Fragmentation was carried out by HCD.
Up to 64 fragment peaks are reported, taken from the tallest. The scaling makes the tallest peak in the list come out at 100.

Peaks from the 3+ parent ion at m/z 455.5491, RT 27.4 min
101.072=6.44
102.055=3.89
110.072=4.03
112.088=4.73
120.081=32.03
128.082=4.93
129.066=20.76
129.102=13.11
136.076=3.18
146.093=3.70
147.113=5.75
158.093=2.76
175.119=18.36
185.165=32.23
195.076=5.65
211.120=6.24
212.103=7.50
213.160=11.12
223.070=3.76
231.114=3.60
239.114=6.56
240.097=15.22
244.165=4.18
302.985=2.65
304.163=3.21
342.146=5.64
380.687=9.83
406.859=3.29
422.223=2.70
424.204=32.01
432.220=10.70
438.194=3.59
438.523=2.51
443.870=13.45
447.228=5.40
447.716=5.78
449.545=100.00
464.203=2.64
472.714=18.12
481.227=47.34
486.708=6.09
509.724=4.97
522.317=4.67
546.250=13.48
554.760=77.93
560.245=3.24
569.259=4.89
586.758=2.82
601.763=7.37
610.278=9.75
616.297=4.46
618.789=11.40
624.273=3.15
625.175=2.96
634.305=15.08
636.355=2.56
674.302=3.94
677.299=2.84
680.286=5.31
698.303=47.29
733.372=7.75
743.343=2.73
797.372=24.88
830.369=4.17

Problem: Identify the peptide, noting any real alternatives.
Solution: QQFNSGRDQER - very strong, 99%

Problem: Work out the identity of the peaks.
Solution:
175.119: y1
304.163: y2
432.220: y3
380.687: y6(2+)
424.204: y7(2+)
481.227: y8(2+)
554.760: y9(2+)
618.789: y10(2+)
158.093: y1-NH3
743.343: y6-NH3
830.369: y7-NH3
472.714: y8-NH3(2+)
546.250: y9-NH3(2+)
610.278: y10-NH3(2+)
239.114: b2-H2O
240.097: b2-NH3
586.758: b10-H2O(2+)
101.072: a1
449.545: precursor-H2O(3+)
102.055: imm(E)
112.088: imm(R-NH3)
120.081: imm(F)

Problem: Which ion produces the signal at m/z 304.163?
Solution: Ion y2 is the peak at m/z 304.163: the last 2 residues (ER), charge 1+.

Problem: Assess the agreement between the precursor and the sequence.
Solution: The error is +1.9 ppm relative to the theoretical m/z of 455.5482.

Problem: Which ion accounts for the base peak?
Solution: m/z 449.545 is due to precursor-H2O(3+), that is, the whole peptide after loss of water.